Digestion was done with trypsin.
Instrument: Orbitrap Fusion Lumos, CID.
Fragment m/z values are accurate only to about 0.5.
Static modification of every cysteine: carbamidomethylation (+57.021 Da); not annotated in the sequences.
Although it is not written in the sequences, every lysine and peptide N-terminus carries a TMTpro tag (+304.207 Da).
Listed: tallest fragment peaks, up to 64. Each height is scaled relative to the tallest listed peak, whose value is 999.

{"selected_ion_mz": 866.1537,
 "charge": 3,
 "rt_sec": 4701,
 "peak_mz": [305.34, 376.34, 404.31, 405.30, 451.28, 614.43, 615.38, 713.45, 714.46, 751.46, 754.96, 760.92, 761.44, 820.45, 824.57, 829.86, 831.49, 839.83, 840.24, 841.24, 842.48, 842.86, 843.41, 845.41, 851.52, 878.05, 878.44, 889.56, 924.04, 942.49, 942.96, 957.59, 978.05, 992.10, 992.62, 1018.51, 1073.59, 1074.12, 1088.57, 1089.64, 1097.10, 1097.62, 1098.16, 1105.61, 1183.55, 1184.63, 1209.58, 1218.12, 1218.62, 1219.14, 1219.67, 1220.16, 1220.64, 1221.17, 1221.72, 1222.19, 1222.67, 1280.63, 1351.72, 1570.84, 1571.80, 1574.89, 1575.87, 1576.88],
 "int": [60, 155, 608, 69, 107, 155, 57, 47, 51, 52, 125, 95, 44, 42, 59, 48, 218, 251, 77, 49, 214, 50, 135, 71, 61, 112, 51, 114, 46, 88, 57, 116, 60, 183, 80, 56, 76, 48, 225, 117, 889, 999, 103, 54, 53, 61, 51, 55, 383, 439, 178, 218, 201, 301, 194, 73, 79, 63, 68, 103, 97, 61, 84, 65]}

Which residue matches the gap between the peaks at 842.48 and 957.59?
The gap is 115.11, which matches aspartate (D), residue mass 115.03.

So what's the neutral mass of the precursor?
2595.439 Da = 3 × (m/z − 1.00728).

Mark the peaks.
- 376.34: a1
- 404.31: b1
- 405.30: b1 13C
- 451.28: y1
- 614.43: y2
- 615.38: y2 13C
- 713.45: y3
- 751.46: b4
- 754.96: b8++
- 760.92: y7++
- 820.45: b9++
- 824.57: y4-H2O
- 842.48: y4
- 878.05: b10++
- 942.49: b11++
- 957.59: y5
- 992.10: b12++
- 1073.59: b13++
- 1088.57: y6
- 1089.64: y6 13C
- 1097.10: y13++

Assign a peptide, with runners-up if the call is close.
{"VPSYDPLKMDEVYK": "99%"}

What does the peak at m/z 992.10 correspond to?
You are looking at b12++ at m/z 992.10, which corresponds to the first 12 residues (VPSYDPLKMDEV), charge 2+.

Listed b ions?
b1, b4, b8, b9, b10, b11, b12 and b13.

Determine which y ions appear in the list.
y1, y2, y3, y4, y5, y6, y7 and y13.

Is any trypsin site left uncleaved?
missed=1; after K8.